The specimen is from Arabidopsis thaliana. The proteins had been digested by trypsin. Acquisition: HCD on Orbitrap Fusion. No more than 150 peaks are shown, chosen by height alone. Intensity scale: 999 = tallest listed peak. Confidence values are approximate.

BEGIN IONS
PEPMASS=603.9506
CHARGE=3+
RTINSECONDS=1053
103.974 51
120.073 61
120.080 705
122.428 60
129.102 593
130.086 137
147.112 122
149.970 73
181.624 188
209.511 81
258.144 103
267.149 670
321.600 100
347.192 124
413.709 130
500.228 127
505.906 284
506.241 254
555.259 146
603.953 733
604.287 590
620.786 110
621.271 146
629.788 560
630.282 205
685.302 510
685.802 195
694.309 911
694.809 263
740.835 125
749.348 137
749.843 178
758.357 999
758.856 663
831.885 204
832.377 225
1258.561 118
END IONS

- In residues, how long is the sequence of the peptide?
  15 residues long.

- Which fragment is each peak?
  y1 (147.112), y3 (347.192), y7^2 (413.709), y11 (1258.561), y11^2 (629.788), y12^2 (694.309), y13^2 (758.357), y13^3 (505.906), y14^2 (831.885), y1-H2O (129.102), y1-NH3 (130.086), y2-H2O (258.144), y11-H2O^2 (620.786), y11-NH3^2 (621.271), y12-H2O^2 (685.302), y13-H2O^2 (749.348), y13-NH3^2 (749.843), a2 (267.149), precursor^3 (603.953), imm F (120.080), y13^3+i (506.241), precursor^3+i (604.287), y12-H2O^2+i (685.802), y12^2+i (694.809), y13^2+i (758.856)

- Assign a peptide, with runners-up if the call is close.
  FFKESSEEERGHAEK
Assignment confidence: 99%
Other candidates: none